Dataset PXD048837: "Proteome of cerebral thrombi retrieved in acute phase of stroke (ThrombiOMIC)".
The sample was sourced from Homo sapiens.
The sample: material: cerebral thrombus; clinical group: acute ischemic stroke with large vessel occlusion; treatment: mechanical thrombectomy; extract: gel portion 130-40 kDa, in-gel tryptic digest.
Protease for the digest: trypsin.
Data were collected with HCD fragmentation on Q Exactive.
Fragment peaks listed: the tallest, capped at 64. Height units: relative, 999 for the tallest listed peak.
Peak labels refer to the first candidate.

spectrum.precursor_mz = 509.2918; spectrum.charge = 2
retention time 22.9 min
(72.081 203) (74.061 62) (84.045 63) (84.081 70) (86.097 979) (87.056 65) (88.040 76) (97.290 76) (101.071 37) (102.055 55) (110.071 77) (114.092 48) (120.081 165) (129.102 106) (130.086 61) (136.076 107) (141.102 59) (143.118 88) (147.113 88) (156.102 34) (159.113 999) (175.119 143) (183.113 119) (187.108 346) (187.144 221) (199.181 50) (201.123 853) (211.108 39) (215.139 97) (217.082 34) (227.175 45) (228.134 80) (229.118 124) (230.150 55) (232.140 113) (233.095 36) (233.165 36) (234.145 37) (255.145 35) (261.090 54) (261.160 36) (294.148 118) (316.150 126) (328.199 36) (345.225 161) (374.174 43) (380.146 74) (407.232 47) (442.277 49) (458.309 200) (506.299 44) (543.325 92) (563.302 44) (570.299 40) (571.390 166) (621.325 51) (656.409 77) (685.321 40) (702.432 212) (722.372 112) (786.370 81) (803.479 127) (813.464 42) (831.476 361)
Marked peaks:
  175.119 y1 +R
  232.140 y2 +G
  345.225 y3 +L
  458.309 y4 +I
  571.390 y5 +L
  702.432 y6 +M
  831.476 y7 +E
  187.108 b2 +SV
  316.150 b3 +E
  328.199 y3-NH3
  813.464 y7-H2O
  407.232 y7-H2O++
  159.113 a2
  199.181 internal LI-CO
  201.123 internal VE-CO
  211.108 internal VE-H2O
  227.175 internal LI
  229.118 internal VE
  233.095 internal EM-CO
  261.090 internal EM
  374.174 internal EML
  72.081 imm. V
  84.045 imm. E-H2O
  86.097 imm. L/I
  102.055 imm. E
Candidates:
  SVEMLILGR - almost certain
Modified residues: none
Chemical formula: C44H80N12O13S
Calculated mass: 1016.5689 Da
Share of listed intensity explained: 65%
Bond coverage: 7 of 8
Stretches of unproven order: S1-V2